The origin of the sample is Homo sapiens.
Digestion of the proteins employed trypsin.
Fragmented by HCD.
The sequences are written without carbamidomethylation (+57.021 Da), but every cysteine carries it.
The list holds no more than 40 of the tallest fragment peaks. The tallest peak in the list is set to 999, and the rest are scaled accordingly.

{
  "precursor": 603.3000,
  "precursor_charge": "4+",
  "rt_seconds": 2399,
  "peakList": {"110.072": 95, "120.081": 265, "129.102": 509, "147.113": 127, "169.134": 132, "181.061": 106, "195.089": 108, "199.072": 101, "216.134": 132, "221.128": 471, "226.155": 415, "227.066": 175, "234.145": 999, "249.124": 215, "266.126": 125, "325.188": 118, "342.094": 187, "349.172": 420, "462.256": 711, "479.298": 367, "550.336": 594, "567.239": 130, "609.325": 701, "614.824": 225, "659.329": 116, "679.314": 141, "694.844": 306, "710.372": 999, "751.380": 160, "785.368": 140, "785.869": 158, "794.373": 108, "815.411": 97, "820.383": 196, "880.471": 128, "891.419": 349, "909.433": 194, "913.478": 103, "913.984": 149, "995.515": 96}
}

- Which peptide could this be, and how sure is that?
  1) EDDPKPVGALAGHQDGITFIDSK, 99%

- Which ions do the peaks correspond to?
  110.07 -> immonium H, 120.08 -> immonium F, 129.10 -> y1-H2O, 147.11 -> y1, 195.09 -> int GH, 216.13 -> y2-H2O, 221.13 -> int TF-CO, 226.16 -> int PK, 227.07 -> b2-H2O, 234.15 -> y2, 249.12 -> int TF, 266.13 -> int HQ, 325.19 -> int PVGA, 342.09 -> b3-H2O, 349.17 -> y3, 462.26 -> y4, 479.30 -> int PKPVG, 550.34 -> int PKPVGA, 567.24 -> b5-H2O, 609.33 -> y5, 659.33 -> y12 2+, 694.84 -> y13 2+, 710.37 -> y6, 751.38 -> y14 2+, 785.37 -> b16-H2O 2+, 785.87 -> b16-H2O 2+ isotope, 794.37 -> b16 2+, 815.41 -> y16 2+, 820.38 -> b8-H2O, 880.47 -> y8, 891.42 -> b9-H2O, 909.43 -> b9, 913.48 -> y18 2+, 913.98 -> y18 2+ isotope

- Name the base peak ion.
  m/z 234.145 is labelled y2, which refers to the last 2 residues (SK), charge 1+.

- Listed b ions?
  b9 and b16.

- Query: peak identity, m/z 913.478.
  m/z 913.478, ion y18 2+, the last 18 residues (PVGALAGHQDGITFIDSK), charge 2+.

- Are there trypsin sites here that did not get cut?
  It has none.